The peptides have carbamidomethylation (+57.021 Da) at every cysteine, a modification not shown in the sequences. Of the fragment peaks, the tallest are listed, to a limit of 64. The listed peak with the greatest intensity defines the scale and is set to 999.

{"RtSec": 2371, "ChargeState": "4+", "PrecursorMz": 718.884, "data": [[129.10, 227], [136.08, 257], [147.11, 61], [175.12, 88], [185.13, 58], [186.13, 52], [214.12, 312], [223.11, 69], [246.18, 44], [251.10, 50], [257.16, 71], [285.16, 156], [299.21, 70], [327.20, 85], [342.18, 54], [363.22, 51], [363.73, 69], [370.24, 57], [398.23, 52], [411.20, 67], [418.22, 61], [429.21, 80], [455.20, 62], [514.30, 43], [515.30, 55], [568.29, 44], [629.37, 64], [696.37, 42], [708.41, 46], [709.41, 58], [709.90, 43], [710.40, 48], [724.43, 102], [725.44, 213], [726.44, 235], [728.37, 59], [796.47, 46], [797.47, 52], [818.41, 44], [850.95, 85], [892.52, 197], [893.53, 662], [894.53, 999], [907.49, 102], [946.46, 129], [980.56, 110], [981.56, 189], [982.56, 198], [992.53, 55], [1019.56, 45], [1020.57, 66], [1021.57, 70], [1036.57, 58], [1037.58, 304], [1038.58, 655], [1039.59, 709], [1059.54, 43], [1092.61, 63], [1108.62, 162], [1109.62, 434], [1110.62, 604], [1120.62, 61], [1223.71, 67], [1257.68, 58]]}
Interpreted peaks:
ion	m/z
y1+ +K	147.11
y2+ +V	246.18
y8+	992.53
y9+ +K	1120.62
y10+ +H	1257.68
y14++	850.95
y15++ +L	907.49
b2+ +YS	251.10
b7+	818.41
b8+ +Q	946.46
b9+ +I	1059.54
y1-H2O+	129.10
y17-NH3++	1019.56
a2+	223.11
immonium Y	136.08
Hits:
1. YSLKPNDQILAEDKHKELFDELVK - 90%
PTMs: none
Calculated monoisotopic mass: 2871.5018 Da
Share of listed intensity explained: 14%
Backbone bonds with an ion: 10 of 23
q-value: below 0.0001
Protein's organism: Mus musculus
Precursor neutral mass: 2871.507 Da
Probably co-isolated: GGVIAGSPAPPELIR/2 at m/z 717.41, with y1+ 175.12, b3+ 214.12, b4+ 327.20, y6+ 724.43, y8+ 892.52

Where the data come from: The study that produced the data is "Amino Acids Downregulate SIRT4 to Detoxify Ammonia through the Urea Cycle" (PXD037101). Sample from Mus musculus. The sample: material: liver; extract: carbamyl-lysine peptide immunoenrichment. The digestion used trypsin. The measurements used Orbitrap Fusion Lumos as the mass spectrometer and HCD for fragmentation.